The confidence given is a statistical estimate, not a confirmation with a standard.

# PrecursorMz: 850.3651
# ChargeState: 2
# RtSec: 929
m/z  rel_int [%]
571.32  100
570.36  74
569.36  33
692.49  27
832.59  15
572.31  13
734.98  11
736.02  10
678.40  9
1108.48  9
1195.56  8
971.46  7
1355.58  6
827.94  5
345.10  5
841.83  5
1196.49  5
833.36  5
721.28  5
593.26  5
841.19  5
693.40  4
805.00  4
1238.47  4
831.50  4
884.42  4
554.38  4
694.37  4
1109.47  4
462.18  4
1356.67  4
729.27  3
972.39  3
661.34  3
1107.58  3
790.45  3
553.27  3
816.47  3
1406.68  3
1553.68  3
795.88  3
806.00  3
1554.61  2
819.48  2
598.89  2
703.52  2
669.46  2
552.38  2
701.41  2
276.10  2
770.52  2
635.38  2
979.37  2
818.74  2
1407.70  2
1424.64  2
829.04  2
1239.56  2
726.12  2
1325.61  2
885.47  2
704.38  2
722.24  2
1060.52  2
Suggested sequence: C(+57.02)AIC(+57.02)SHSYQMSVEK 0.99
Elemental formula: C69H110N20O24S3
Calculated mass: 1698.7164 Da
Precursor mass error: -0.4 ppm
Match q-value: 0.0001
Peak identities: y2 = 276.10, b3 = 345.10, y4 = 462.18, y5 = 593.26, y11^2 = 678.40, a6 = 701.41, y6 = 721.28, y6 isotope = 722.24, b6 = 729.27, y12^2 = 734.98, y13^2 = 770.52, y7 = 884.42, y7 isotope = 885.47, y8 = 971.46, y8 isotope = 972.39, b8 = 979.37, y9 = 1108.48, y9 isotope = 1109.47, y10 = 1195.56, y10 isotope = 1196.49, b10 = 1238.47, b10 isotope = 1239.56, y11 = 1355.58, y11 isotope = 1356.67, b12-H2O = 1406.68, b12-H2O isotope = 1407.70, b12 = 1424.64, b13 = 1553.68, b13 isotope = 1554.61

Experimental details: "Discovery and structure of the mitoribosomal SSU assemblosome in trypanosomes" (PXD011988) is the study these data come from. The analysed material came from Trypanosoma brucei brucei TREU927. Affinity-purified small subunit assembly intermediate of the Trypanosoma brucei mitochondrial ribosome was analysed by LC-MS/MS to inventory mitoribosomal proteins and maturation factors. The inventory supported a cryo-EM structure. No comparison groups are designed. Recorded for this sample: strain: TREU927; material: affinity-purified mitoribosomal small subunit assembly intermediate. Enzymatic digestion was performed using trypsin. Measured on LTQ Orbitrap Elite. The fragment scans are low resolution (about ±0.5 m/z).